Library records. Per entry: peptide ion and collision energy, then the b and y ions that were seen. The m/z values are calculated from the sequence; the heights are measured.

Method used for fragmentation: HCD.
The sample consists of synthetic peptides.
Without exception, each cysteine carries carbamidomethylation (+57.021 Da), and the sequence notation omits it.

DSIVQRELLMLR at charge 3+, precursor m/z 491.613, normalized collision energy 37
175.119(2500) = y1
203.066(900) = b2
288.203(500) = y2
316.150(300) = b3
419.243(1300) = y3
465.781(700) = y7(2+)
529.811(3101) = y8(2+)
532.328(1500) = y4
579.345(10000) = y9(2+)
635.887(3999) = y10(2+)
645.412(700) = y5
679.403(500) = y11(2+)
774.454(900) = y6
828.421(300) = b7
941.505(100) = b8

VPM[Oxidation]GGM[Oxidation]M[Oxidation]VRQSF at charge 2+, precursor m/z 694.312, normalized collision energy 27
197.128(500) = b2
253.118(100) = y2
344.164(200) = b3
401.185(100) = b4
537.278(700) = y4
568.256(300) = b10(2+)
596.251(900) = y10(2+)
611.773(600) = b11(2+)
636.346(200) = y5
644.778(10000) = y11(2+)
752.278(100) = b7
783.382(200) = y6
851.346(200) = b8
930.417(100) = y7
987.439(200) = y8
1044.460(1000) = y9
1191.495(800) = y10

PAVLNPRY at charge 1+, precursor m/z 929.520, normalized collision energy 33
169.097(3438) = b2
268.166(9585) = b3
381.250(4895) = b4
435.235(10000) = y3
495.293(7085) = b5
549.278(2812) = y4
748.446(5835) = b7